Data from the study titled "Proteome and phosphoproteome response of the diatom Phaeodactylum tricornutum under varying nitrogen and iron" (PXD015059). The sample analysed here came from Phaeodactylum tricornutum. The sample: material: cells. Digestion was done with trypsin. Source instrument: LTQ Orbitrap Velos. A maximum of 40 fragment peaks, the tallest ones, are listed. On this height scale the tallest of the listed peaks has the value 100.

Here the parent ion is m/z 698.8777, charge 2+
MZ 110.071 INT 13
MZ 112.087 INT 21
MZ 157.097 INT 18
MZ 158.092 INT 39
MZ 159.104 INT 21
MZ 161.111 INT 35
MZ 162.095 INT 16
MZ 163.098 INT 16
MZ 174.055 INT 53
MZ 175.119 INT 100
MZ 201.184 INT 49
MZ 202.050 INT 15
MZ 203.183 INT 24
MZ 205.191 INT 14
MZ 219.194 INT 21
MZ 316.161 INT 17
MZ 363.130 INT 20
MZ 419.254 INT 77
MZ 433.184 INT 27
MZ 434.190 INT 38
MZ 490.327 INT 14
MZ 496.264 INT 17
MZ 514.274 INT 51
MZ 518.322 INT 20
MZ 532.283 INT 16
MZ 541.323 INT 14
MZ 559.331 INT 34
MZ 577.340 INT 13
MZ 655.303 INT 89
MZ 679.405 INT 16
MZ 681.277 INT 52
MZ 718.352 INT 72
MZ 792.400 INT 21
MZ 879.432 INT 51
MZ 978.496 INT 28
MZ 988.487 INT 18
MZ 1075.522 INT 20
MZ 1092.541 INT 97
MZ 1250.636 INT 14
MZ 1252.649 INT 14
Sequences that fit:
- [+304.2054]-NVSGW[+31.9898]ALSAR	35%
Observed mass: 1395.741 Da
Matched peaks:
MZ 110.071 INT 13 "n/a"
MZ 112.087 INT 21 "imm. R-NH3"
MZ 157.097 INT 18 "n/a"
MZ 158.092 INT 39 "y1-NH3+"
MZ 159.104 INT 21 "n/a"
MZ 161.111 INT 35 "n/a"
MZ 162.095 INT 16 "n/a"
MZ 163.098 INT 16 "n/a"
MZ 174.055 INT 53 "n/a"
MZ 175.119 INT 100 "y1+"
MZ 201.184 INT 49 "n/a"
MZ 202.050 INT 15 "n/a"
MZ 203.183 INT 24 "n/a"
MZ 205.191 INT 14 "n/a"
MZ 219.194 INT 21 "n/a"
MZ 316.161 INT 17 "y3-NH3+"
MZ 363.130 INT 20 "internal SGW[+31.9898]"
MZ 419.254 INT 77 "b1+"
MZ 433.184 INT 27 "n/a"
MZ 434.190 INT 38 "n/a"
MZ 490.327 INT 14 "a2+"
MZ 496.264 INT 17 "n/a"
MZ 514.274 INT 51 "n/a"
MZ 518.322 INT 20 "b2+"
MZ 532.283 INT 16 "n/a"
MZ 541.323 INT 14 "n/a"
MZ 559.331 INT 34 "n/a"
MZ 577.340 INT 13 "n/a"
MZ 655.303 INT 89 "n/a"
MZ 679.405 INT 16 "n/a"
MZ 681.277 INT 52 "n/a"
MZ 718.352 INT 72 "y6-NH3+"
MZ 792.400 INT 21 "y7+"
MZ 879.432 INT 51 "y8+"
MZ 978.496 INT 28 "y9+"
MZ 988.487 INT 18 "n/a"
MZ 1075.522 INT 20 "n/a"
MZ 1092.541 INT 97 "n/a"
MZ 1250.636 INT 14 "n/a"
MZ 1252.649 INT 14 "n/a"